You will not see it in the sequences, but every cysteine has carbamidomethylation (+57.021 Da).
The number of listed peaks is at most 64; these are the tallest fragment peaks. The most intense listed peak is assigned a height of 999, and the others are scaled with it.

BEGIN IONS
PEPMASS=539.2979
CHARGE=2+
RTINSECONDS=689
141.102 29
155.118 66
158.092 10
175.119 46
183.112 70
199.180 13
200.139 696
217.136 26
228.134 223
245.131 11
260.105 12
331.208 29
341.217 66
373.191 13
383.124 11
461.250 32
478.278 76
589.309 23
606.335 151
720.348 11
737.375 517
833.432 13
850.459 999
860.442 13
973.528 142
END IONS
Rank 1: NIIMQFGVR [99%]
PTMs: none
Elemental formula: C48H80N14O12S
Monoisotopic mass: 1076.5801 Da
Precursor error: +1.1 ppm
Matched intensity: 90%
Cleavages seen: 6 of 8
Measured neutral mass: 1076.581 Da
Order not fixed by the main ion series: N1-I2, G7-V8
Fragment matches: 175.119 = y1; 331.208 = y3; 478.278 = y4; 606.335 = y5; 737.375 = y6; 850.459 = y7; 228.134 = b2; 341.217 = b3; 158.092 = y1-NH3; 461.250 = y4-NH3; 589.309 = y5-NH3; 720.348 = y6-NH3; 833.432 = y7-NH3; 200.139 = a2; 217.136 = IM-CO internal; 245.131 = IM internal; 260.105 = MQ internal; 373.191 = IMQ internal

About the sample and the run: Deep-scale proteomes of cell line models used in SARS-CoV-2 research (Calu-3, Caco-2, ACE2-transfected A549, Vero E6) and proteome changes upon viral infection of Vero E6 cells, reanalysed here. Proteins were subjected to digestion with trypsin. The spectra were recorded on Orbitrap Fusion Lumos.